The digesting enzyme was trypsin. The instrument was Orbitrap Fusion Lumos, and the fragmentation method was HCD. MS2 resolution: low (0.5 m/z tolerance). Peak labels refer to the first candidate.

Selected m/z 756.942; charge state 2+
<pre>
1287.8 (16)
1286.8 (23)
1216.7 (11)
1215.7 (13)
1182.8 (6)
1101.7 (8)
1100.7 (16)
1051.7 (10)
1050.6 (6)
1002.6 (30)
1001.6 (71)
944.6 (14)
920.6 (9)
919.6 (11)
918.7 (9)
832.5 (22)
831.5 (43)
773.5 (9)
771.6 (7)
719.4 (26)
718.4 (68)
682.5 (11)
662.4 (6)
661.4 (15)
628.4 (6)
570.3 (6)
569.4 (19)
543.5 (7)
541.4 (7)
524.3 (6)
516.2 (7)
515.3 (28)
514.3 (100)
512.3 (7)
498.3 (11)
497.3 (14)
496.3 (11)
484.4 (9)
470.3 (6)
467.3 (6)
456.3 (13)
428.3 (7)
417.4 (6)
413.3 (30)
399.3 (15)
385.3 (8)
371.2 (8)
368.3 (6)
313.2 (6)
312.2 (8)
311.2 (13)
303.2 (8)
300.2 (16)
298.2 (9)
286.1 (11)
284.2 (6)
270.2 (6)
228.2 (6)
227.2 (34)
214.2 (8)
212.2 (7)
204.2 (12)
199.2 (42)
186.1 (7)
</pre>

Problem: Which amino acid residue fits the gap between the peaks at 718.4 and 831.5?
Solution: The residue mass of leucine or isoleucine (L/I) is 113.1, which matches the gap of 113.1.

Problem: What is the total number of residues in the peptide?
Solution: Peptide length = 15 residues.

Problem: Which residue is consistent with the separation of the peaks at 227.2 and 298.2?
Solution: Peak-to-peak difference 71.0; matches alanine (A), residue mass 71.0.

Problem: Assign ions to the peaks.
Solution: 204.2 [y2 +GK]; 303.2 [y3 +V]; 417.4 [y4 +N]; 514.3 [y5 +P]; 661.4 [y6 +F]; 718.4 [y7 +G]; 831.5 [y8 +I]; 944.6 [y9 +L]; 1001.6 [y10 +G]; 1100.7 [y11 +V]; 1215.7 [y12 +D]; 1286.8 [y13 +A]; 227.2 [b2 +LL]; 298.2 [b3 +A]; 413.3 [b4 +D]; 512.3 [b5 +V]; 569.4 [b6 +G]; 682.5 [b7 +L]; 186.1 [y2-H2O]; 286.1 [y3-NH3]; 399.3 [y4-H2O]; 496.3 [y5-H2O]; 497.3 [y5-NH3]; 199.2 [a2]; 270.2 [a3]; 385.3 [a4]; 484.4 [a5]; 541.4 [a6]; 1182.8 [a12]; 515.3 [y5 isotope]; 570.3 [b6 isotope]; 662.4 [y6 isotope]; 719.4 [y7 isotope]; 832.5 [y8 isotope]; 1002.6 [y10 isotope]; 1101.7 [y11 isotope]; 1216.7 [y12 isotope]; 1287.8 [y13 isotope]

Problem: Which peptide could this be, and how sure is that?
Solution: LLADVGLIGFPNVGK, 99%

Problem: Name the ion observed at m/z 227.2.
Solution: Peak at m/z 227.2, assigned b2: the first 2 residues (LL), charge 1+.

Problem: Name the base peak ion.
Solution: The peak at m/z 514.3 is assigned to y5, which represents the last 5 residues (PNVGK), charge 1+.

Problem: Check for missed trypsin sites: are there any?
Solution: It has none.

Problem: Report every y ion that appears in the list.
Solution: y2, y3, y4, y5, y6, y7, y8, y9, y10, y11, y12 and y13.